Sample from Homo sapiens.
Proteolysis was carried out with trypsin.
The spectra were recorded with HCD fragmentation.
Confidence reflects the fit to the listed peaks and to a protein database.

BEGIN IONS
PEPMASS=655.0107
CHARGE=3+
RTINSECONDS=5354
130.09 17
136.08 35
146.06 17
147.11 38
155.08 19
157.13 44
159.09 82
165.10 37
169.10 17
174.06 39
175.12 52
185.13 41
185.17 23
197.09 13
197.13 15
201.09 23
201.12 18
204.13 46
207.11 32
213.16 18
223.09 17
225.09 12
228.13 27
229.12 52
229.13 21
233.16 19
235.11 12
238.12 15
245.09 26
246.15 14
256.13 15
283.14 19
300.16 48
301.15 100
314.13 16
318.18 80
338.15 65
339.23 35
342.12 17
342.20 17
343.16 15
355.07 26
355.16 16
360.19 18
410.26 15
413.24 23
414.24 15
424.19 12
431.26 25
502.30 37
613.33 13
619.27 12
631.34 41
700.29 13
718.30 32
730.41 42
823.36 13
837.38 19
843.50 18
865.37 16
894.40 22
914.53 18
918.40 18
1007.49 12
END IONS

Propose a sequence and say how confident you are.
#1 [Acetyl]-GPGTSFEFALAIVEALNGK 0.99

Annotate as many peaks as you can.
y1-NH3 (130.09), y1 (147.11), a2 (169.10), b2 (197.09), y2 (204.13), internal-PGT-H2O (238.12), internal-PGT (256.13), internal-VEA (300.16), y3-NH3 (301.15), y3 (318.18), internal-IVE (342.20), internal-PGTS (343.16), b4 (355.16), internal-AIVE (413.24), y4-NH3 (414.24), b5-H2O (424.19), y4 (431.26), y5 (502.30), y6-H2O (613.33), internal-PGTSFE (619.27), y6 (631.34), b7-H2O (700.29), b7 (718.30), y7 (730.41), a8 (837.38), y8 (843.50), b8 (865.37), y9 (914.53), b9-H2O (918.40)

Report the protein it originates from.
Parkinson disease protein 7 (PARK7, Q99497), residues 157 to 175.